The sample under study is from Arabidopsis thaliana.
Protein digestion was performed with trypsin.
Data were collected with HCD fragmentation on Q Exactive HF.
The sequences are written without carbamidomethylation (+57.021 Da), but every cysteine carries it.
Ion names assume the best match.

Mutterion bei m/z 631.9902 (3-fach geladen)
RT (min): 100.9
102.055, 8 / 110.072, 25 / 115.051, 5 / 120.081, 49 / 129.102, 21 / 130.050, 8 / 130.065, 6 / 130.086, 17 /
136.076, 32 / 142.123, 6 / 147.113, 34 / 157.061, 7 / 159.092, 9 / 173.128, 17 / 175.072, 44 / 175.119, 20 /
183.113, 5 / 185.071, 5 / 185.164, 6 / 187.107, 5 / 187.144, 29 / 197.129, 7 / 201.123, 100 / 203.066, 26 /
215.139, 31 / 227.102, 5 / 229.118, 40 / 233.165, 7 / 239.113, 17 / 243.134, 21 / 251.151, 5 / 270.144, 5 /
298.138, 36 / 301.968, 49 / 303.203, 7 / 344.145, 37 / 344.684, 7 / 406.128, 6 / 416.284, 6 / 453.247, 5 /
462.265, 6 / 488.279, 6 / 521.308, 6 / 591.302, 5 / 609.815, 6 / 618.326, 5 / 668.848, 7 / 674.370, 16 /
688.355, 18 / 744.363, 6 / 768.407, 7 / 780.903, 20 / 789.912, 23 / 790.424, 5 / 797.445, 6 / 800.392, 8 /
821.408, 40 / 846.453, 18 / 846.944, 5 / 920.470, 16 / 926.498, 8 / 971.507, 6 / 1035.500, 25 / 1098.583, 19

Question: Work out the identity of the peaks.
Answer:
y1: 147.113
y4: 521.308
y7: 926.498
y9: 1098.583
y10++: 618.326
y11++: 668.848
y13++: 789.912
y14++: 846.453
b2: 203.066
y1-H2O: 129.102
y1-NH3: 130.086
y10-NH3++: 609.815
y13-H2O++: 780.903
b3-H2O: 298.138
a2: 175.072
int(ITHT): 453.247
imm E: 102.055
imm H: 110.072
imm F: 120.081
imm Y: 136.076

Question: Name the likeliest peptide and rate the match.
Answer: DSLEITHTAEYLNFLK
Confidence: 99%
Not ruled out: nothing close
Further peaks fit a co-eluting peptide: DLDVM(+15.99)EELGVK, 2+, precursor 632.31. Ions: b2 229.118, y3 303.203, b3 344.145, y4 416.284, y6 674.370, y7 821.408, y8 920.470, y9 1035.500